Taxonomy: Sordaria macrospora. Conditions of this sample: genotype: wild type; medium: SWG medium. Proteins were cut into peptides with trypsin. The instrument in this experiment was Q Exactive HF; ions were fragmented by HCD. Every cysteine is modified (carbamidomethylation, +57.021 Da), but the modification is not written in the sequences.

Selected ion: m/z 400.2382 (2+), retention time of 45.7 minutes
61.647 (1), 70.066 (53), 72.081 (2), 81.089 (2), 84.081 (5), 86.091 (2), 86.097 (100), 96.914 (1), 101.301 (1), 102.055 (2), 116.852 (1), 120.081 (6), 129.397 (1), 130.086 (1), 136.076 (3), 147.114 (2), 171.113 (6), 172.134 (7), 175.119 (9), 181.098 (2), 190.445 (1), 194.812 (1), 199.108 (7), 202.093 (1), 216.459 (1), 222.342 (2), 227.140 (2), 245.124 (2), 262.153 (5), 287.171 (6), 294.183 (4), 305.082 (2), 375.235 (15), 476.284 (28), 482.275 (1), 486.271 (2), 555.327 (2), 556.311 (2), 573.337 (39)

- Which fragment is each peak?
  175.119 -> y1 +R, 262.153 -> y2 +S, 375.235 -> y3 +L, 476.284 -> y4 +T, 573.337 -> y5 +P, 287.171 -> y5++, 227.140 -> b2 +[+42.0106]-AL, 245.124 -> y2-NH3, 555.327 -> y5-H2O, 556.311 -> y5-NH3, 171.113 -> internal PT-CO, 181.098 -> internal PT-H2O, 199.108 -> internal PT, 70.066 -> Imm-P, 86.097 -> Imm-L/I

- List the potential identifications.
  [+42.0106]-ALPTLSR (prob. 98%)

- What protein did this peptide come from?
  Tyrosine specific protein phosphatases domain-containing protein (SMACR_02700, A0A8S9A808), residues 2 to 8 (not unique: other genes encoding it, 1).

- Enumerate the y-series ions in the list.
  y1, y2, y3, y4 and y5.

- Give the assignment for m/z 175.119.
  The peak at m/z 175.119 is the ion y1, which here means the last residue (R), charge 1+.